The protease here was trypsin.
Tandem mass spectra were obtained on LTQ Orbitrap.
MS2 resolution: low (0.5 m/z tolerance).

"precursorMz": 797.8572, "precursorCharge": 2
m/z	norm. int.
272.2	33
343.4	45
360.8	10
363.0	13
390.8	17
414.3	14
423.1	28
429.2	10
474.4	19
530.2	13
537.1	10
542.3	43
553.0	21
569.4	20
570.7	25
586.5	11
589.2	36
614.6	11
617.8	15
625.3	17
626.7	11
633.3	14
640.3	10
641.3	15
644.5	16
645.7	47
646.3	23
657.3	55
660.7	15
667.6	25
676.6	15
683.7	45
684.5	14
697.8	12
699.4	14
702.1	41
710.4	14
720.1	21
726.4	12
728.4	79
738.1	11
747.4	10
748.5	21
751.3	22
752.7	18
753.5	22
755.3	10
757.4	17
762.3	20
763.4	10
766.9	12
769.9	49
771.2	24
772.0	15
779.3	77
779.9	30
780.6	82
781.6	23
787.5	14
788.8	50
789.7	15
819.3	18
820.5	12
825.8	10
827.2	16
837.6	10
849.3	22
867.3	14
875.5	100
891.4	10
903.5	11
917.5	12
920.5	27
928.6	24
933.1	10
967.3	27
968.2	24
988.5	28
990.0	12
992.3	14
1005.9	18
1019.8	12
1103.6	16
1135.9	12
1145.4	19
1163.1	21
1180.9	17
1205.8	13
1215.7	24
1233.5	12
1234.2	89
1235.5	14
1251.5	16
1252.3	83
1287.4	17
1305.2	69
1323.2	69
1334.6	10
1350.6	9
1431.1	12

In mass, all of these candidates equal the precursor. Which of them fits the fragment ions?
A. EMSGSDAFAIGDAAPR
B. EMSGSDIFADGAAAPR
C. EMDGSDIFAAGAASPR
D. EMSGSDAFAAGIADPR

B, i.e. EMSGSDIFADGAAAPR. Ion matches (b and y): 13 for A, 15 for B, 6 for C and 10 for D.

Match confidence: 0.99
Interpreted peaks:
y2 272.2
y3 343.4
y4 414.3
y6 542.3
b6-H2O 589.2
y7-NH3 640.3
y7 657.3
y8-H2O 710.4
y8 728.4
p-H2O++ 788.8
b8-H2O 849.3
b8 867.3
y9 875.5
y10 988.5
y11 1103.6
y14 1334.6